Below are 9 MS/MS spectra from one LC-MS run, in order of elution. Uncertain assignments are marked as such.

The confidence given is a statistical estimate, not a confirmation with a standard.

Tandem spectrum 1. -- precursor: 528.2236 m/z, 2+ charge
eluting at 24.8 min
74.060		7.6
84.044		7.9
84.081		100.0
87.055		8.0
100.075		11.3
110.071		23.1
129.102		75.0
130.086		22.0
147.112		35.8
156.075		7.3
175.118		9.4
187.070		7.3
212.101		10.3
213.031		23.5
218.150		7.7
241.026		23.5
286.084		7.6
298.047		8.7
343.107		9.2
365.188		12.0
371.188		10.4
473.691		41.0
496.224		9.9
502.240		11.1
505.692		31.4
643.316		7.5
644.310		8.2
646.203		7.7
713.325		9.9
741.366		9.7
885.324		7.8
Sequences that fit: no reliable match
Observed mass: 1054.433 Da

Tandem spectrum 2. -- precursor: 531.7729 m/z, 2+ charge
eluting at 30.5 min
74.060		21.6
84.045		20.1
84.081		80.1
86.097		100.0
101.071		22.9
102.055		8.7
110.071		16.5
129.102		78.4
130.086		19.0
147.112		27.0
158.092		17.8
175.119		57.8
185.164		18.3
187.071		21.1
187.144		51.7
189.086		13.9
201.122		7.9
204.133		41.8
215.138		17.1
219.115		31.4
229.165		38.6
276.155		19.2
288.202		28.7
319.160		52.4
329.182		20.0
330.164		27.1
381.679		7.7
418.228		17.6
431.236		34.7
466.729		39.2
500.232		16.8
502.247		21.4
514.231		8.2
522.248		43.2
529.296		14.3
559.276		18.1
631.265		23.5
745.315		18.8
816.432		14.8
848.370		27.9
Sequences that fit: unknown
Observed mass: 1061.531 Da

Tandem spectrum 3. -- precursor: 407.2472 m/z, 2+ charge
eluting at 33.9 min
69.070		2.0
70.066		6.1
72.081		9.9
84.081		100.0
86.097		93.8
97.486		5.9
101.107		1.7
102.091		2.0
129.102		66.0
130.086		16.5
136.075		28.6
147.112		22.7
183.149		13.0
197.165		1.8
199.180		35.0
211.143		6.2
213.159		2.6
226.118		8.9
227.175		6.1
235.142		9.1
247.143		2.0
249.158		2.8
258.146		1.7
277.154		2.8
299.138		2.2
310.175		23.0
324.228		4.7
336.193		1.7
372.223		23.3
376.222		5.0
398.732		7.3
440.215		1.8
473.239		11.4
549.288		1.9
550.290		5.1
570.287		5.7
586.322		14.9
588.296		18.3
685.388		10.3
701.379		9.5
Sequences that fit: unassigned
Observed mass: 812.480 Da

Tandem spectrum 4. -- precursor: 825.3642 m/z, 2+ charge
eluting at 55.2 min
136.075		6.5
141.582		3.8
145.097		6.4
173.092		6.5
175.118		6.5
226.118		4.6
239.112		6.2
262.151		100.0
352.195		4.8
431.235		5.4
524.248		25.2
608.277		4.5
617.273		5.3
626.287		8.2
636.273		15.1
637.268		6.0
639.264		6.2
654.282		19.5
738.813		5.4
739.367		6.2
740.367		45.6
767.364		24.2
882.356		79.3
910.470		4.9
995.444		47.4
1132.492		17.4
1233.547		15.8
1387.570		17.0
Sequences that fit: no confident match
Observed mass: 1648.714 Da

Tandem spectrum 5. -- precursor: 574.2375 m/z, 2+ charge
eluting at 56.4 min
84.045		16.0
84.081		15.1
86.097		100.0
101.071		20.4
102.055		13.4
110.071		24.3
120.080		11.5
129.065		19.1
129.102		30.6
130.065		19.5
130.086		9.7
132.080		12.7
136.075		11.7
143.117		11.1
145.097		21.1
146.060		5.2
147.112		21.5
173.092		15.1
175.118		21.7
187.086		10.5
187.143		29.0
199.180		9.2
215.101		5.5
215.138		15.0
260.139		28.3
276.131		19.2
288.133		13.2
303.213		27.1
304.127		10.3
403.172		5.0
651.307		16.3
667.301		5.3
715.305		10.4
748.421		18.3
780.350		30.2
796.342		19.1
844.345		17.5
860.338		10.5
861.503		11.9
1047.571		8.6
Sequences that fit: no reliable match
Observed mass: 1146.460 Da

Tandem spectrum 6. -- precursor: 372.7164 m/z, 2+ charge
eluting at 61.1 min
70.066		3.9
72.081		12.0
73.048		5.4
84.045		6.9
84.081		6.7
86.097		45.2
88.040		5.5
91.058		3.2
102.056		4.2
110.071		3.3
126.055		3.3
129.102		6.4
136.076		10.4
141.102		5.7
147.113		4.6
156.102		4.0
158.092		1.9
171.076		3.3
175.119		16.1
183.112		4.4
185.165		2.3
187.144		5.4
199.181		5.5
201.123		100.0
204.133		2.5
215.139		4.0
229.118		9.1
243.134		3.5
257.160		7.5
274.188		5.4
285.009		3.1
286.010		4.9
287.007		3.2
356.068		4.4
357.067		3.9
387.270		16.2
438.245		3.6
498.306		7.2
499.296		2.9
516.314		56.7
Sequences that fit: no confident match
Observed mass: 743.418 Da

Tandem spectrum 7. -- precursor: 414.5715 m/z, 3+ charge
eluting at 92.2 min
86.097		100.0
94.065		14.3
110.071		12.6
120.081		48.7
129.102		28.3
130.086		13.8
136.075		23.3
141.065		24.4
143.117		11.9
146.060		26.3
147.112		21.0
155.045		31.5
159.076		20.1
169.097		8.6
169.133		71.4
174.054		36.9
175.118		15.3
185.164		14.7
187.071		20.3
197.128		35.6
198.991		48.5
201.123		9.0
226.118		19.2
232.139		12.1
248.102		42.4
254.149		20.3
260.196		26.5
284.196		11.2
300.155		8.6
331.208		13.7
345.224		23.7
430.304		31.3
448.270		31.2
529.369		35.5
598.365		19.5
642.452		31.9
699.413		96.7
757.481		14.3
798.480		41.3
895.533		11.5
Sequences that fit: not identified
Observed mass: 1240.693 Da

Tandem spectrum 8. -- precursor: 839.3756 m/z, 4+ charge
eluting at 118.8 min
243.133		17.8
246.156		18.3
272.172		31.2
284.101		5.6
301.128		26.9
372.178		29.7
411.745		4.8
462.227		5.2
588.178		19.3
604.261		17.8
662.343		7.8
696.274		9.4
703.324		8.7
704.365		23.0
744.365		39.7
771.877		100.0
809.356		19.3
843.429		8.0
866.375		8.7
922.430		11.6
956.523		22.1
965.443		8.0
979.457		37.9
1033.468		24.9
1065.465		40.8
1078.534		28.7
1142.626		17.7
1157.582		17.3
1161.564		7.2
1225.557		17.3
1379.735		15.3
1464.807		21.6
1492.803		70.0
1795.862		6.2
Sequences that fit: no reliable match
Observed mass: 3353.473 Da

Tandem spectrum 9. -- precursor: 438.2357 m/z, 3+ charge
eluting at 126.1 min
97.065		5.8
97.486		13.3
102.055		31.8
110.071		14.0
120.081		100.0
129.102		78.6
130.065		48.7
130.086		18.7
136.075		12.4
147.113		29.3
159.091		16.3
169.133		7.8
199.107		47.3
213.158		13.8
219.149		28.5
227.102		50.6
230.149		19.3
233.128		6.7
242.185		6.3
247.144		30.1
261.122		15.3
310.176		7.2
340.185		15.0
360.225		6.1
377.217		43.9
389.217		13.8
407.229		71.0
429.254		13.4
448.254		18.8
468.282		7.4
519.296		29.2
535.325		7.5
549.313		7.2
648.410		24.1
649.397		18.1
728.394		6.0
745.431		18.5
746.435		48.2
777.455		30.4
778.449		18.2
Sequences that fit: not identified
Observed mass: 1311.685 Da

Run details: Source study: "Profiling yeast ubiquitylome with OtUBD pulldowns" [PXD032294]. The sample derives from Saccharomyces cerevisiae. Digestion was done with trypsin. Instrument of acquisition: Q Exactive.